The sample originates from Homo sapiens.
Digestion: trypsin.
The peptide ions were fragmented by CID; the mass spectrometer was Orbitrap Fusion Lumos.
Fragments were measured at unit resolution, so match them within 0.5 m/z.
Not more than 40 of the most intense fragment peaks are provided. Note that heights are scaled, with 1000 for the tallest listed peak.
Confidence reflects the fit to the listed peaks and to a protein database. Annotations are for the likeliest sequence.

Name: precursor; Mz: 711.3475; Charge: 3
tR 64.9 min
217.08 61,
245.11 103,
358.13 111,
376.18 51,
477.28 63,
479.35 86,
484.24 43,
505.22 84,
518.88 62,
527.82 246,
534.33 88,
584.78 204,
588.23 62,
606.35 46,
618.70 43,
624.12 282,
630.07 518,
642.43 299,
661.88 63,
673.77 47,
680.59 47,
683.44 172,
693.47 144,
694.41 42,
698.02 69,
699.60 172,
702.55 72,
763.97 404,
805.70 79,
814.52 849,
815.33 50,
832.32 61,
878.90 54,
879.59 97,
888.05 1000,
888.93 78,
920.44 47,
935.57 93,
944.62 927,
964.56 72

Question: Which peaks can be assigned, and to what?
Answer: 217.08 (a2); 245.11 (b2); 358.13 (b3); 376.18 (y1); 477.28 (a4); 479.35 (y7 2+); 505.22 (b4); 518.88 (y8-H2O 2+); 527.82 (y8 2+); 534.33 (y3); 584.78 (y9 2+); 606.35 (b5); 630.07 (y15 3+); 642.43 (y10 2+); 763.97 (y12 2+); 814.52 (y13 2+); 832.32 (b7-NH3); 888.05 (y14 2+); 935.57 (y15-H2O 2+); 944.62 (y15 2+); 964.56 (b8)

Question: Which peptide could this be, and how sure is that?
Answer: {"IMLFTNEDNPHGNDSAK[+229.1629]": 0.99}

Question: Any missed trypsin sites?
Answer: The peptide contains none.

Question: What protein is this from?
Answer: X-ray repair cross-complementing protein 6 (XRCC6, P12956), residues 166 to 182.

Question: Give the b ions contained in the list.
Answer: b2, b3, b4, b5 and b8.